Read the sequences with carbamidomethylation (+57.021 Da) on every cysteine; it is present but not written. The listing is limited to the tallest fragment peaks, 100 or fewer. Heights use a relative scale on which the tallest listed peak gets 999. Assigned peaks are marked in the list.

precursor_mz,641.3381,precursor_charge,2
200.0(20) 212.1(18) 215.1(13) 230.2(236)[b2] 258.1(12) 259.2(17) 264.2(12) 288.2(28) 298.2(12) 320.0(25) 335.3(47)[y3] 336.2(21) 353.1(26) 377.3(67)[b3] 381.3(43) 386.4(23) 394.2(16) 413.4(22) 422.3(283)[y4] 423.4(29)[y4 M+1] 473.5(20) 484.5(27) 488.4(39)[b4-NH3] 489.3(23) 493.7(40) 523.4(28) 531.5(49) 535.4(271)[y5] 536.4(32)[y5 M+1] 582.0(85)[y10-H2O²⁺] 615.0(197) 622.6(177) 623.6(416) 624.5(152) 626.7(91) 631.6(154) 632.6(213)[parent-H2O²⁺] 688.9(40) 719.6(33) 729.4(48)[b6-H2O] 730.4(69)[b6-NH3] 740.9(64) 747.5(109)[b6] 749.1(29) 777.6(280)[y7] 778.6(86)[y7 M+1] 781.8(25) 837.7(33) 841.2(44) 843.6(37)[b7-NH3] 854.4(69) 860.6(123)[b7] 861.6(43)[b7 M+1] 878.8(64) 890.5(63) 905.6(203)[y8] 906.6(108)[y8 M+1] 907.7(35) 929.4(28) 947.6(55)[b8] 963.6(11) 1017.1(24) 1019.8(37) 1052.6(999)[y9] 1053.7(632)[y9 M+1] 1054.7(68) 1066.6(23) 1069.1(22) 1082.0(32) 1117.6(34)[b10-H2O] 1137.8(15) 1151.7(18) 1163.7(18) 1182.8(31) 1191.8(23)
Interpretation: TQFQEIISSTK, very strong, 99%
Mods: none
Elemental formula: C56H92N14O20
Error: +0.3 ppm
Explained intensity: 62%
Bond coverage: 6 of 10
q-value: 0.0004
Observed mass: 1280.662 Da
Order taken from the database: T1-Q2, E5-I6, S9-K11

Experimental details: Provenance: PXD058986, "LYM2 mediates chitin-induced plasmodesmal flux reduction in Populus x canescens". Sample from Populus tremula x Populus alba. The sample: strain: INRA 717-1B4; material: leaf; extract: chitin bead affinity pull-down, SDS-PAGE gel slice in-gel tryptic digest. Protease for the digest: trypsin. The instrument in this experiment was LTQ Orbitrap Velos. The fragment scans are low resolution (about ±0.5 m/z).